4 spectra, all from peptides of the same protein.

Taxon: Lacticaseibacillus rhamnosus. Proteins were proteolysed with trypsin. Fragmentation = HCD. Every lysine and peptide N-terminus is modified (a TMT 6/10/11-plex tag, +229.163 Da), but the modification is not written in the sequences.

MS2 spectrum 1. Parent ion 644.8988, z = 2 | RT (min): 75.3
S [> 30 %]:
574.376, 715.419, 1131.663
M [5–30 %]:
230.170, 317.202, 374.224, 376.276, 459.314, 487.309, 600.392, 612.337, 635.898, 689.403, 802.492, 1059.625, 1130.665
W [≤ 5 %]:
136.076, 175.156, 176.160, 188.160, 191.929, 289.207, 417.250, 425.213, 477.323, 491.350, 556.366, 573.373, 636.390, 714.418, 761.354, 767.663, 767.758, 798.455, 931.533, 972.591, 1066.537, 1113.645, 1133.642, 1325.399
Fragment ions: tag ion = 230.170, a1 = 289.207, b1 = 317.202, b2 = 374.224, y1 = 376.276, a3 = 459.314, y2 = 477.323, b3 = 487.309, y3-H2O = 556.366, y3 = 574.376, b4 = 600.392, parent-H2O(2+) = 635.898, parent-NH3(2+) = 636.390, y4 = 689.403, b5 = 715.419, y5 = 802.492, y7 = 972.591
Best match: SGIIDPTK (99%)

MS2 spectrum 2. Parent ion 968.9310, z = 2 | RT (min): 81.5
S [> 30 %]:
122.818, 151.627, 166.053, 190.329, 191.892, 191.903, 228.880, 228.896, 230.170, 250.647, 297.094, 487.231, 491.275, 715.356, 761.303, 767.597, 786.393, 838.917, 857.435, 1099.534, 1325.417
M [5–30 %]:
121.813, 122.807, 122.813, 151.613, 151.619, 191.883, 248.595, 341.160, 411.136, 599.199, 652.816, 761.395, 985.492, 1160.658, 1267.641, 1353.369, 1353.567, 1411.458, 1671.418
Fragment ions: y1 = 166.053, tag ion = 230.170, y2 = 297.094, y4 = 411.136, y6 = 599.199, b5 = 715.356, b6 = 786.393, b7 = 857.435, b9 = 985.492, b10 = 1099.534
Best match: DNNAAAAGANPAAGMGGMM(+15.99) (98%)

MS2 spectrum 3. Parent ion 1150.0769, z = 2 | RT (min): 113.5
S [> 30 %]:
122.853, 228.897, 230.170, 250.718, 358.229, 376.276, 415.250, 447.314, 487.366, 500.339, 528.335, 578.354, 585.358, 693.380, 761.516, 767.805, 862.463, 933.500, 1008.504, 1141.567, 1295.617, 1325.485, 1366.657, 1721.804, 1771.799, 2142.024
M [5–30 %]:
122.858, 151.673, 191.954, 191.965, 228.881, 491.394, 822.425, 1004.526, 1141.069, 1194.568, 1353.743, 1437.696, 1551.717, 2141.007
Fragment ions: tag ion = 230.170, b1 = 358.229, y1 = 376.276, b2 = 415.250, y2 = 447.314, a3 = 500.339, b3 = 528.335, y3 = 578.354, b4 = 585.358, y4 = 693.380, y5 = 822.425, b6 = 862.463, b7 = 933.500, y6 = 1008.504, parent-H2O(2+) = 1141.069, parent-NH3(2+) = 1141.567, y8 = 1194.568, y9 = 1295.617, y10 = 1366.657, y11 = 1437.696, b14 = 1721.804
Best match: QGIGYNAATGEWEDMAK (99%)

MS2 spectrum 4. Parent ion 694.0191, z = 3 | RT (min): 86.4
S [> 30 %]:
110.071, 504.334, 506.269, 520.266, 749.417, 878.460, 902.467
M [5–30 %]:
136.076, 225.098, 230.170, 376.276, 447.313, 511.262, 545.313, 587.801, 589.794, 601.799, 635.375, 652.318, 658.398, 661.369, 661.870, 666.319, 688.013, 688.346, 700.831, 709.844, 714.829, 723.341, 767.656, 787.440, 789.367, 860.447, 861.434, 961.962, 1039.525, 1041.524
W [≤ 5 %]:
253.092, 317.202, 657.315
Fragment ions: imm. H = 110.071, imm. Y = 136.076, DH-CO internal = 225.098, tag ion = 230.170, DH internal = 253.092, b1 = 317.202, y1 = 376.276, y2 = 447.313, y3 = 504.334, b7-H2O(2+) = 511.262, b7(2+) = 520.266, b3 = 545.313, y8(2+) = 589.794, b8(2+) = 601.799, y4 = 635.375, b9-H2O(2+) = 657.315, b4 = 658.398, b9(2+) = 666.319, parent-H2O(3+) = 688.013, parent-NH3(3+) = 688.346, b10-NH3(2+) = 714.829, b10(2+) = 723.341, y5 = 749.417, b5 = 787.440, y6-H2O = 860.447, y6-NH3 = 861.434, y6 = 878.460, b6 = 902.467, b7 = 1039.525, y7 = 1041.524
Best match: SIDLEDHYENMGAK (99%)

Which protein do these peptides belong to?
Chaperonin GroEL (groL, A0AAP8J127).

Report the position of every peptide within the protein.
SIDLEDHYENMGAK (58-71), QGIGYNAATGEWEDMAK (471-487), SGIIDPTK (488-495), DNNAAAAGANPAAGMGGMM (526-544).

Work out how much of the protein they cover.
In residues: 58 of 544, or 11%.